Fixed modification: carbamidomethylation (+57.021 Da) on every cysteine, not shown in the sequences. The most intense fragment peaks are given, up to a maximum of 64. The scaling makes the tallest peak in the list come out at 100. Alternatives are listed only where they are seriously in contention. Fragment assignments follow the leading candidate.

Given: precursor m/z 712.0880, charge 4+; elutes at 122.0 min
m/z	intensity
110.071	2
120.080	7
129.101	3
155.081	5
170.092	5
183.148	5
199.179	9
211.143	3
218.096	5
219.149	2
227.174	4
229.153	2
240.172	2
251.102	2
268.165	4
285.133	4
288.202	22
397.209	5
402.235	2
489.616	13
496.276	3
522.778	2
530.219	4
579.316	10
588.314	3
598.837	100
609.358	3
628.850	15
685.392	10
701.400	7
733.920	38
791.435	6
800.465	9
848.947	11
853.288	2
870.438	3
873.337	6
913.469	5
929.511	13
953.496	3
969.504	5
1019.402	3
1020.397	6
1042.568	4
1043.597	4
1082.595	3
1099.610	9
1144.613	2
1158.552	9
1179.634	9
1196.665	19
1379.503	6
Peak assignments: 288.202 is y2+ +LR; 522.778 is y8++; 579.316 is y9++ +L; 628.850 is y10++ +V; 685.392 is y11++ +L; 733.920 is y12++ +P; 489.616 is y12+++; 791.435 is y13++ +D; 848.947 is y14++ +D; 913.469 is y15++ +E; 1158.552 is y19++; 530.219 is b4+; 873.337 is b7+ +PMD; 1020.397 is b8+ +F; 1379.503 is b11+ +EDD; 218.096 is a2+; 183.148 is internal PL-CO; 211.143 is internal PL; 285.133 is internal FH; 110.071 is immonium H; 120.080 is immonium F
Proposed peptide: NMFHPMDFEDDPLVLNEIREDLR (0.99)
Molecular formula: C124H189N33O40S2 | Calculated mass: 2844.3211 Da | Cleavages seen: 11 of 22 | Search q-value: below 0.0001 | Protein: 17S U2 SnRNP complex component HTATSF1 (HTATSF1, O43719) | Location: 270-292 | Precursor neutral mass: 2844.323 Da
Probable co-eluting peptide: LLPGIEVLWTGPK (2+), giving 227.174 is b2+; 402.235 is y4+; 588.314 is y5+; 701.400 is y6+; 800.465 is y7+; 929.511 is y8+; 1099.610 is y10+; 1196.665 is y11+

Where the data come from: The biological source of the sample is Homo sapiens. The sample: strain: HEK293T; material: cells; genotype: overexpression of FLAG-tagged LARS; extract: anti-FLAG affinity purification, in-gel digest of LARS band. Proteins were proteolysed with trypsin. Acquisition was done on Orbitrap Eclipse.